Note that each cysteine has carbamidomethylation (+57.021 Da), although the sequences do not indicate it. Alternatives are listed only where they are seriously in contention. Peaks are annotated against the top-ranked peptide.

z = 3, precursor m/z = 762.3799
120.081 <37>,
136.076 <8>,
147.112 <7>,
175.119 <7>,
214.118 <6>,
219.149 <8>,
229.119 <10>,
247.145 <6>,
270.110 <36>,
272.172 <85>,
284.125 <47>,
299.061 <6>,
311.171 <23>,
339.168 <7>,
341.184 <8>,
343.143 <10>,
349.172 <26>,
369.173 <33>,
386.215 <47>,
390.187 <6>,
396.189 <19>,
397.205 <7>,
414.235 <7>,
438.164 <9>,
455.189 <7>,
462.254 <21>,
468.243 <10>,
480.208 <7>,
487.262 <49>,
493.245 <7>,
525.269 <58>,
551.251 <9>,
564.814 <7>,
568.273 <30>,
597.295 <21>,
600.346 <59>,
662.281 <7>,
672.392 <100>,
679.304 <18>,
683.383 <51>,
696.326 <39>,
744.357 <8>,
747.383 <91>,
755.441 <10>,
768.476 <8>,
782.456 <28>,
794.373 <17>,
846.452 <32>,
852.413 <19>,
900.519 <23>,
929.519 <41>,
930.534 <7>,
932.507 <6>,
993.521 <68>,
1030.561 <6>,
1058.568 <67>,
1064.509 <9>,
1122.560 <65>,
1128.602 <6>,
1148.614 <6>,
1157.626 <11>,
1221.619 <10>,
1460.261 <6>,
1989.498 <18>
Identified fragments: [(175.119, "y1 +R"), (272.172, "y2 +P"), (386.215, "y3 +N"), (487.262, "y4 +T"), (600.346, "y5 +L"), (747.383, "y6 +M(ox)"), (846.452, "y7 +V"), (993.521, "y8 +F"), (1122.560, "y9 +E"), (1221.619, "y10 +V"), (455.189, "b5"), (568.273, "b6 +L"), (696.326, "b7 +Q"), (1064.509, "b11"), (683.383, "y6-CH4SO"), (782.456, "y7-CH4SO"), (929.519, "y8-CH4SO"), (1058.568, "y9-CH4SO"), (1157.626, "y10-CH4SO"), (438.164, "b5-NH3"), (551.251, "b6-NH3"), (679.304, "b7-NH3"), (219.149, "internal FV-CO"), (229.119, "internal DL"), (247.145, "internal FV"), (270.110, "internal PGD"), (284.125, "internal PAD"), (468.243, "internal PGDVV"), (525.269, "internal PADLQ"), (120.081, "imm. F")]
Potential peptides:
1) GNPADLQPGDVVEFVM(ox)LTNPR, near certain
Modifications: oxidation on M16 | Calculated mass: 2284.1158 Da | Intensity explained: 68% | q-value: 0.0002 | Protein: Cold shock domain-containing protein E1 (LOC113501721, A0A7E5WEA3) | Protein positions: 787-807

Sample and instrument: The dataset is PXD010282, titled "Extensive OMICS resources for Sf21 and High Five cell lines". The study covers Spodoptera frugiperda and Trichoplusia ni. Recorded for this sample: strain: High Five; material: cells; extract: tryptic peptides, high pH reversed-phase prefractionated; method: MaxQuant Andromeda peak list, HCD FTMS. Digestion: trypsin. The software merged each recognised isotope cluster into one peak at charge 1.